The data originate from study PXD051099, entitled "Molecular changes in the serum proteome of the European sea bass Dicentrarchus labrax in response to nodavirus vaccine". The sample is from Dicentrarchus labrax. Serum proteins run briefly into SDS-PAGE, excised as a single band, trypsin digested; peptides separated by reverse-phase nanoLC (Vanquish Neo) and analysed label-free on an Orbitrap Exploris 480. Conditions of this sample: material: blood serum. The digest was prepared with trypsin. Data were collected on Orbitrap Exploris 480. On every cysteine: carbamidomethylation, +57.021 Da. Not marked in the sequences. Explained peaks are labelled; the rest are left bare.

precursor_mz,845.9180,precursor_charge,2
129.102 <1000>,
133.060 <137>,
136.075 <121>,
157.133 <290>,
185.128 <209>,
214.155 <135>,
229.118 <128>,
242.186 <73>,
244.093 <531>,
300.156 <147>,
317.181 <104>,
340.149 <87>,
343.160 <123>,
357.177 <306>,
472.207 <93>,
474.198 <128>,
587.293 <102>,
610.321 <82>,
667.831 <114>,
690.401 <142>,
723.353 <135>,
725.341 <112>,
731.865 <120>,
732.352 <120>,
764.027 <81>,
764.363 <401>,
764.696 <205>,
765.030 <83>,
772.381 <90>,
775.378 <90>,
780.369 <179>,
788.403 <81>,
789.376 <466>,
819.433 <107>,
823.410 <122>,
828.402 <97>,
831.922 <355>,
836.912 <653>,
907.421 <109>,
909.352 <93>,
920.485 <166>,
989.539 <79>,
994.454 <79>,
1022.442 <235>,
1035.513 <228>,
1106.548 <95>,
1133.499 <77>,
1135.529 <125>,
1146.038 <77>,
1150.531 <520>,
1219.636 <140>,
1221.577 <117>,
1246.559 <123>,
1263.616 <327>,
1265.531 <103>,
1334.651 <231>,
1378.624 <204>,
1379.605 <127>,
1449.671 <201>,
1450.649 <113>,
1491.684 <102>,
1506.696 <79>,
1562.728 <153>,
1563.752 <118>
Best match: not identified